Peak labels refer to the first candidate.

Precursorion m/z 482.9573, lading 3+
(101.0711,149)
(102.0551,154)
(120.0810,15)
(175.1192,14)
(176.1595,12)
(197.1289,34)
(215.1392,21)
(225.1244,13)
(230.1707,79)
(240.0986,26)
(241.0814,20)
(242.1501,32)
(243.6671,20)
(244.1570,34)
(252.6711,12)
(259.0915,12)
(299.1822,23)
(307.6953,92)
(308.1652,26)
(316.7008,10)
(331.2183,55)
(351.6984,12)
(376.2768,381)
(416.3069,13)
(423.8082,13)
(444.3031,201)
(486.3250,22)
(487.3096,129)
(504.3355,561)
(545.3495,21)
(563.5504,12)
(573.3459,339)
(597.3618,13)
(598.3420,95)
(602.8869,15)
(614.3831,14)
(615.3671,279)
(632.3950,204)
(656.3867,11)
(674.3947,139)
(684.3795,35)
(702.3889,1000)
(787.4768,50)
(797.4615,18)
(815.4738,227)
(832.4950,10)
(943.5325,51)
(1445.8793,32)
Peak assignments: 376.2768 y_1+ +K(tmt) | 504.3355 y_2+ +Q | 252.6711 y_2++ | 632.3950 y_3+ +Q | 316.7008 y_3++ | 331.2183 b_1+ +(tmt)-T | 444.3031 b_2+ +I | 573.3459 b_3+ +E | 702.3889 b_4+ +E | 815.4738 b_5+ +L | 943.5325 b_6+ +Q | 486.3250 y_2-H2O+ | 487.3096 y_2-NH3+ | 244.1570 y_2-NH3++ | 614.3831 y_3-H2O+ | 615.3671 y_3-NH3+ | 684.3795 b_4-H2O+ | 797.4615 b_5-H2O+ | 416.3069 a_2+ | 545.3495 a_3+ | 674.3947 a_4+ | 787.4768 a_5+ | 241.0814 EE-H2O internal | 242.1501 LQ internal | 259.0915 EE internal | 101.0711 imm. Q | 102.0551 imm. E | 230.1707 cleaved tag
Peptide candidates:
1) (tmt)-TIEELQQK(tmt) (almost certain)
Elemental formula: C58[13C]8H113N13[15N]2O20
Calculated monoisotopic mass: 1445.8495 Da
Mass error: +0.4 ppm
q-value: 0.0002
Stretches of unproven order: none

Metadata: Sample species: Mus musculus. The sample: material: brain myelin; mixed conditions: wild type and FA2H knockout at 6, 13 and 17 months. Digestion of the proteins employed trypsin. Measurements were performed with LTQ Orbitrap Velos as the instrument. These are deconvoluted peaks, so an ion of higher charge, the precursor included, can appear at its 1+ m/z.